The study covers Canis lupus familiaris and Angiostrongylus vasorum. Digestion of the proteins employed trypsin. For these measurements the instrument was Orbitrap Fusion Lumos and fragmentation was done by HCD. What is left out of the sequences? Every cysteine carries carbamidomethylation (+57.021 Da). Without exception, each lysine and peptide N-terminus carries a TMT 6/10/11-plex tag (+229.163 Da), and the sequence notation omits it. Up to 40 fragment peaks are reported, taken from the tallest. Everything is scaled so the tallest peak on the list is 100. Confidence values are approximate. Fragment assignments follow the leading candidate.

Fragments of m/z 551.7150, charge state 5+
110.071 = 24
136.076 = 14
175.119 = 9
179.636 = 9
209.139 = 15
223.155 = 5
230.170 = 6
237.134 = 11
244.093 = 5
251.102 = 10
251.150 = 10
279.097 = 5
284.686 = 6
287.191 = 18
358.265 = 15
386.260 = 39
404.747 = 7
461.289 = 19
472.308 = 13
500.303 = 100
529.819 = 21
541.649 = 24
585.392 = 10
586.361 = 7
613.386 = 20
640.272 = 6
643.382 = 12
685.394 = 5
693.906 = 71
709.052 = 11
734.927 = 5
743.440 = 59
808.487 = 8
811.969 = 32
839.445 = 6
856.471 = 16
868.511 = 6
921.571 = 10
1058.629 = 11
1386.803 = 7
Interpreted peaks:
ion	m/z
y1	175.12
y4	808.49
y4++	404.75
y5	921.57
y5++	461.29
y6	1058.63
y6++	529.82
y7++	586.36
y8++	643.38
y9	1386.80
y9++	693.91
y10++	743.44
y11++	811.97
y11+++	541.65
y12++	868.51
b1	287.19
b2	386.26
b3	500.30
b4	613.39
b6	856.47
y9-NH3++	685.39
y10-NH3++	734.93
b6-NH3	839.45
a2	358.27
a3	472.31
a4	585.39
HV-CO internal	209.14
LH-CO internal	223.16
HV internal	237.13
QD internal	244.09
DY-CO internal	251.10
LH internal	251.15
DY internal	279.10
H immonium	110.07
Y immonium	136.08
whole tag	230.17
Peptide: GVNLQDYLHVTNIHLFKER, probability 99%
Monoisotopic mass: 2753.5383 Da
Precursor mass error: +0.1 ppm
Matched intensity: 95%
Cleavages seen: 15 of 18
Precursor neutral mass: 2753.539 Da
Stretches of unproven order: Q5-D6, F16-E18